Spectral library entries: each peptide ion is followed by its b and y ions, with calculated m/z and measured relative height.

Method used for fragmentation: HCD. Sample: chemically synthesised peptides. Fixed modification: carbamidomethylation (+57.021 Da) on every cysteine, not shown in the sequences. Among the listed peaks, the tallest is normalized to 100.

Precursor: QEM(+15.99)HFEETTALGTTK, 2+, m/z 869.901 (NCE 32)
147.113 (33) "y1"
248.160 (70) "y2"
258.108 (20) "b2"
349.208 (37) "y3"
405.144 (18) "b3"
406.230 (100) "y4"
519.314 (49) "y5"
542.203 (10) "b4"
590.351 (27) "y6"
610.748 (7) "b10++"
667.833 (50) "y12++"
689.271 (10) "b5"
691.398 (19) "y7"
741.351 (36) "y13++"
792.446 (33) "y8"
805.872 (7) "y14++"
818.314 (7) "b6"
921.489 (44) "y9"
947.356 (6) "b7"
1050.531 (73) "y10"
1197.600 (82) "y11"
1220.489 (8) "b10"
1333.573 (6) "b11"
1334.659 (35) "y12"
1481.694 (6) "y13"

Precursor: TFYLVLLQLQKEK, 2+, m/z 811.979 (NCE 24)
412.187 (67) "b3"
525.271 (67) "b4"
624.339 (33) "b5"
687.921 (100) "y11++"
773.452 (67) "y6"
886.536 (67) "y7"
999.620 (100) "y8"
1098.688 (67) "y9"

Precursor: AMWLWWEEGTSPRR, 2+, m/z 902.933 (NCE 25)
175.119 (74) "y1"
389.164 (90) "b3"
428.273 (18) "y3"
502.248 (58) "b4"
559.273 (12) "y9++"
652.313 (27) "y10++"
673.374 (100) "y6"
688.328 (45) "b5"
708.855 (11) "y11++"
801.894 (34) "y12++"
802.417 (83) "y7"
867.414 (10) "y13++"
874.407 (20) "b6"
931.459 (25) "y8"
1003.449 (35) "b7"
1117.538 (30) "y9"
1132.492 (20) "b8"
1303.618 (30) "y10"
1630.747 (26) "b13"

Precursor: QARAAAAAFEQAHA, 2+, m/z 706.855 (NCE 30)
200.103 (5) "b2"
227.114 (100) "y2"
298.151 (26) "y3"
426.210 (9) "y4"
427.241 (4) "b4"
429.733 (7) "b9++"
494.254 (14) "b10++"
498.278 (2) "b5"
555.252 (5) "y5"
558.283 (11) "b11++"
569.315 (5) "b6"
593.802 (12) "b12++"
607.307 (3) "y12++"
640.353 (11) "b7"
662.331 (53) "b13++"
702.321 (5) "y6"
711.390 (18) "b8"
773.358 (5) "y7"
844.395 (5) "y8"
858.458 (19) "b9"
915.432 (2) "y9"
986.469 (3) "y10"
987.501 (32) "b10"
1115.559 (27) "b11"
1186.596 (86) "b12"